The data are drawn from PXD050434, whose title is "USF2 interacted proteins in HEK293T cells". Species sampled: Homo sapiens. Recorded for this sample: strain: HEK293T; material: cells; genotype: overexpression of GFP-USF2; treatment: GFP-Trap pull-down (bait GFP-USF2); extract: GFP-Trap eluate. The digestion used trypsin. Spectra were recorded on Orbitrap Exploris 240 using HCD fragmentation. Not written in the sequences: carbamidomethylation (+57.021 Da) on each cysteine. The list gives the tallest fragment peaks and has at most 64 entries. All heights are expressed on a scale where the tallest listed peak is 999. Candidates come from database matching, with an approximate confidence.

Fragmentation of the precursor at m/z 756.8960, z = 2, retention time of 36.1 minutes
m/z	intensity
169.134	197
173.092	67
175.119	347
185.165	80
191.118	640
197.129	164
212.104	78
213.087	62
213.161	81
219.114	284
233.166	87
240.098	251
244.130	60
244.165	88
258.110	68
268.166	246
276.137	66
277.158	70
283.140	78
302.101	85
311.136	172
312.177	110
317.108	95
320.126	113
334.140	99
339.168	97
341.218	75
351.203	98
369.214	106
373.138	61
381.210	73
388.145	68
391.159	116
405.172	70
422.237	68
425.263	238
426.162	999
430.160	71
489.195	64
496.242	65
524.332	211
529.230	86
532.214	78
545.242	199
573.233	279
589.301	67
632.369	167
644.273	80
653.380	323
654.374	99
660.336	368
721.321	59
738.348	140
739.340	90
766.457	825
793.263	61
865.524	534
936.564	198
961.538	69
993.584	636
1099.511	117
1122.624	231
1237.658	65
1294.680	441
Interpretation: AFGDEGAVIEVLHR, 99%
Calculated monoisotopic mass: 1511.7732 Da
Precursor mass error: +2.8 ppm
Intensity explained: 53%
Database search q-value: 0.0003
From protein: E3 ubiquitin-protein ligase MIB1 (MIB1, Q86YT6)
Position in protein: 505-518
Cleavage: one end was not made by the enzyme
Order not shown by the fragments: A1-F2
Annotation: y1 = 175.119, internal VI-CO = 185.165, a2 = 191.118, internal VI = 213.161, b2 = 219.114, internal EGA-H2O = 240.098, internal EGA = 258.110, b3 = 276.137, internal GDE = 302.101, y2 = 312.177, internal FGD = 320.126, internal GAVI = 341.218, internal DEGA = 373.138, b4 = 391.159, y3 = 425.263, y4 = 524.332, y5 = 653.380, y6 = 766.457, y7 = 865.524, y8 = 936.564, y9 = 993.584, y10 = 1122.624, y11 = 1237.658, y12 = 1294.680